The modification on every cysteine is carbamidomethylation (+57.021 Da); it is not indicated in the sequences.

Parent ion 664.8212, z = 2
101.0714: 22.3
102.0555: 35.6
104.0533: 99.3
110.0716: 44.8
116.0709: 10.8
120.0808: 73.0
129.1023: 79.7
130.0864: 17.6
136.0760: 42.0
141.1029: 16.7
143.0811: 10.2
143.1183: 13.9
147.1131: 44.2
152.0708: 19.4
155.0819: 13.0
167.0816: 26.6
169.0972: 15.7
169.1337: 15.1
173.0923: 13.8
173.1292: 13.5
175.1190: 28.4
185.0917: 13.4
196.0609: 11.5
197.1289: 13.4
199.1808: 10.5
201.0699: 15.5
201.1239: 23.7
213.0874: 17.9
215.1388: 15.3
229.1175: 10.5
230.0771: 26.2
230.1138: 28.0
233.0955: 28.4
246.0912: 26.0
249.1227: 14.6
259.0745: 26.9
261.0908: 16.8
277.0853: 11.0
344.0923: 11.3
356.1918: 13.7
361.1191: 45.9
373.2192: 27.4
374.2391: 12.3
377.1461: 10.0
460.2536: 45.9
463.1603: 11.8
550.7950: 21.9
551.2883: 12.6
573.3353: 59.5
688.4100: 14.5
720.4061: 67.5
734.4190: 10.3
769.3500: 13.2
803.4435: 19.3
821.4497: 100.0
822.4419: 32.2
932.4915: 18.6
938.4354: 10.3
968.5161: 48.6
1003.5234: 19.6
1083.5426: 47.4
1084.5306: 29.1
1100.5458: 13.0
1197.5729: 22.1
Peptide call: MNDFTFLSPTR (99%)
Molecular formula: C59H89N15O18S | Calculated mass: 1327.6231 Da | Mass error: +3.6 ppm | Cleavages seen: 9 of 10 | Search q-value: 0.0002 | Protein match: Alcohol dehydrogenase, iron-dependent (ANACAC_01604, B0MDG1) | Protein positions: 1-11 | Observed mass: 1327.628 Da | Residues the ladder does not order: P9-T10
Labelled peaks: 104.05 (imm(M)) | 120.08 (imm(F)) | 167.08 (internal-SP-18) | 173.13 (internal-LS-28) | 175.12 (y1) | 185.09 (internal-SP) | 201.12 (internal-LS) | 230.08 (internal-ND) | 246.09 (b2) | 249.12 (internal-FT) | 344.09 (b3-17) | 356.19 (y3-17) | 361.12 (b3) | 373.22 (y3) | 377.15 (internal-NDF) | 460.25 (y4) | 573.34 (y5) | 720.41 (y6) | 803.44 (y7-18) | 821.45 (y7) | 968.52 (y8) | 1083.54 (y9) | 1197.57 (y10)

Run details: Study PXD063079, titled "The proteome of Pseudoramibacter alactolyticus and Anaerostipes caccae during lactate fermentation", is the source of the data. Species in the dataset: Anaerostipes caccae and Pseudoramibacter alactolyticus. Recorded for this sample: material: cells; time: mid-exponential phase. Proteins were cut into peptides with trypsin. Spectra from Q Exactive, fragmentation method HCD.